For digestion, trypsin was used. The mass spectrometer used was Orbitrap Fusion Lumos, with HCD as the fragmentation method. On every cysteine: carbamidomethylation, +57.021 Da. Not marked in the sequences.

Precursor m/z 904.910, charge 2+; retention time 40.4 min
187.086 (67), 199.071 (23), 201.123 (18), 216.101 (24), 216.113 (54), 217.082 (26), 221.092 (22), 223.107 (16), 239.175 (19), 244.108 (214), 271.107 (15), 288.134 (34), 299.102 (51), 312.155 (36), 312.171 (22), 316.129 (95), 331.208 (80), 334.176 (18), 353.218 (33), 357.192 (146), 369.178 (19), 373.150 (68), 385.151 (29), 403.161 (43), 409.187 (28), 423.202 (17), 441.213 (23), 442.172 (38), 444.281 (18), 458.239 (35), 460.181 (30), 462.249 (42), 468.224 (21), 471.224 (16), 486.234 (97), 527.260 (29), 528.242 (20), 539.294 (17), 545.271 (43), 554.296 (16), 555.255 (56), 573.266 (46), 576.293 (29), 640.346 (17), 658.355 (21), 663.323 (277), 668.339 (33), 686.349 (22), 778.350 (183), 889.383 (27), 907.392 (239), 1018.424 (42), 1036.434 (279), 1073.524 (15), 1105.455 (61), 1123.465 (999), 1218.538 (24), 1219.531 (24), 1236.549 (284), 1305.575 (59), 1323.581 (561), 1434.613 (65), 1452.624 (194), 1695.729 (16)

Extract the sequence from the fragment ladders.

The precursor ion (m/z 904.910, charge 2+) has a neutral mass of 1807.805 Da.

y series, C-terminal residue first, counted from water plus a proton (19.018):
y(n) 331.208: +312.190 = possibly R + R
y(n) 462.249: +131.041 = M
y(n) 576.293: +114.044 = N
y(n) 663.323: +87.030 = S
y(n) 778.350: +115.027 = D
y(n) 907.392: +129.042 = E
y(n) 1036.434: +129.042 = E
y(n) 1123.465: +87.031 = S
y(n) 1236.549: +113.084 = L/I
y(n) 1323.581: +87.032 = S
y(n) 1452.624: +129.043 = E
y(n) 1695.729: +243.105 = tentatively D + K, or D + Q, or E + N, or G + W, order unknown
Between the last y ion and the whole peptide (MH+): 113.08 = L/I

b series from the N-terminal end, starting value H+ (1.007):
b(n) 357.192: +356.185 = a stretch that the mass alone does not identify
b(n) 486.234: +129.042 = E
b(n) 573.266: +87.032 = S
b(n) 686.349: +113.083 = L/I

So far the sequence reads L<gap 243.105>ESLSEEDSNM<gap 312.190>, with masses in place of the unread parts. L is written for L/I.

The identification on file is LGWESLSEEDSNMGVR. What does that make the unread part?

- GW: calculated 243.101, observed 243.105
- GVR: calculated 312.191, observed 312.190
The whole peptide comes to 1807.805 Da, against 1807.805 measured.

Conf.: 99%
What each peak is:
199.071	ES-H2O internal
201.123	SL internal
216.113	GW-CO internal
217.082	ES internal
244.108	GW internal
288.134	WE-CO internal
316.129	WE internal
331.208	y3
357.192	b3
373.150	GWE internal
385.151	WES-H2O internal
403.161	WES internal
458.239	a4
460.181	GWES internal
462.249	y4
468.224	b4-H2O
486.234	b4
545.271	a5
555.255	b5-H2O
573.266	b5
576.293	y5
658.355	a6
663.323	y6
668.339	b6-H2O
686.349	b6
778.350	y7
889.383	y8-H2O
907.392	y8
1018.424	y9-H2O
1036.434	y9
1105.455	y10-H2O
1123.465	y10
1218.538	y11-H2O
1219.531	y11-NH3
1236.549	y11
1305.575	y12-H2O
1323.581	y12
1434.613	y13-H2O
1452.624	y13
1695.729	y15